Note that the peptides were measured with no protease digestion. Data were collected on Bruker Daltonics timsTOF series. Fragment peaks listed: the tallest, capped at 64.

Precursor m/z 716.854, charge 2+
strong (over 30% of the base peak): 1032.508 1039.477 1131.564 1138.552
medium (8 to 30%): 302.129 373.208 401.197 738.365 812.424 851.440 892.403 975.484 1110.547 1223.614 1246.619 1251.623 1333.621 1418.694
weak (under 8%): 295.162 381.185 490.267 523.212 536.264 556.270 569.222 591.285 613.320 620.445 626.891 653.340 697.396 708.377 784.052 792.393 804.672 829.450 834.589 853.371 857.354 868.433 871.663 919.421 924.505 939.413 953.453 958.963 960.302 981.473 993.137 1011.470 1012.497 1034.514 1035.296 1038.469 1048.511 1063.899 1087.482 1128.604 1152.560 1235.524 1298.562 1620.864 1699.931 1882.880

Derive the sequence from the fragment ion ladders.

A precursor at m/z 716.854 with charge 2+ means a neutral mass of 1431.693 Da.

y ions read from the C-terminal end; the starting point is water plus a proton (19.018):
y2 295.162: +276.144 = a gap that could be L/I + Y
y 697.396: +402.234 = an unassigned stretch
y 812.424: +115.028 = D
y 975.484: +163.060 = Y
y 1032.508: +57.024 = G
y 1131.564: +99.056 = V
y 1333.621: +202.057 = a gap that could be D + S
Delta (MH+ - last y): 99.08 = V

b series from the N-terminal end, starting value H+ (1.007):
b 302.129: +301.122 = a gap that could be D + W
b 401.197: +99.068 = V
b 892.403: +491.206 = an unassigned stretch
b 1039.477: +147.074 = F
b 1138.552: +99.075 = V
b 1251.623: +113.071 = L/I
MH+ less water exceeds the last b ion by 163.07, corresponding to Y

Joining the ladders at b 892.403 and y 697.396: 156.09 = R

These singly charged ions give only part of the sequence: V<gap 202.057>VGYDRFVLY. L is written for L/I.

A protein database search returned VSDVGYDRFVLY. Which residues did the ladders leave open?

202.057: SD, 202.059 by calculation
The whole peptide comes to 1431.703 Da, against 1431.693 measured.

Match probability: 0.99
Explained peaks: y2 295.162, b3 302.129, a4 373.208, b4 401.197, y5 697.396, y6 812.424, b8 892.403, y7 975.484, a9 1011.470, y8 1032.508, b9 1039.477, a10 1110.547, y9 1131.564, b10 1138.552, a11 1223.614, y10 1246.619, b11 1251.623, y11 1333.621